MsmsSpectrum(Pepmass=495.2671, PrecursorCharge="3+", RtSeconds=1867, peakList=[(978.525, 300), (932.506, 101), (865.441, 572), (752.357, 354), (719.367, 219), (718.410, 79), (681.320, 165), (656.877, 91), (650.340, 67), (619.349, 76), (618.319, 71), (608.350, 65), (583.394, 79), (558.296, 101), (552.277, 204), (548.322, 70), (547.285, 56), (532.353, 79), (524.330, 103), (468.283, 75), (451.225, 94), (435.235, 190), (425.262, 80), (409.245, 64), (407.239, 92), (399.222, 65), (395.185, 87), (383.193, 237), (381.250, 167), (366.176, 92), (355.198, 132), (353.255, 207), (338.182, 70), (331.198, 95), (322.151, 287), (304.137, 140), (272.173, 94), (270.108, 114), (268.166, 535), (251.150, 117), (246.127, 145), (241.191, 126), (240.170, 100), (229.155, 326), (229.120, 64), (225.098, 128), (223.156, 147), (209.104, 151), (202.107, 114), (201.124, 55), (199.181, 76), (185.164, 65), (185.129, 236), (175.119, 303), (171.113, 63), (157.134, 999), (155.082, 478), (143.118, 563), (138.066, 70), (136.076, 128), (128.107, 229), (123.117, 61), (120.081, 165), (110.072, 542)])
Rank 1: ALPSHILAETFER (99%)
Mods: none | Elemental formula: C67H106N18O20 | Monoisotopic mass: 1482.7831 Da | Explained intensity: 42% | Backbone bonds with an ion: 9 of 12 | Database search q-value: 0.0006 | Termini: one end was not made by the enzyme
Fragment ions:
imm H 110.072
imm F 120.081
a2 157.134
y1 175.119
b2 185.129
internal-PSH 322.151
internal-SHI 338.182
internal-LPSH 435.235
y3 451.225
internal-PSHIL 548.322
y4 552.277
y9++ 558.296
y11++ 650.340
y5 681.320
y6 752.357
y7 865.441
y8 978.525

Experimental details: Proteolysis was carried out with trypsin. The mass spectrometer used was Q Exactive, with HCD as the fragmentation method.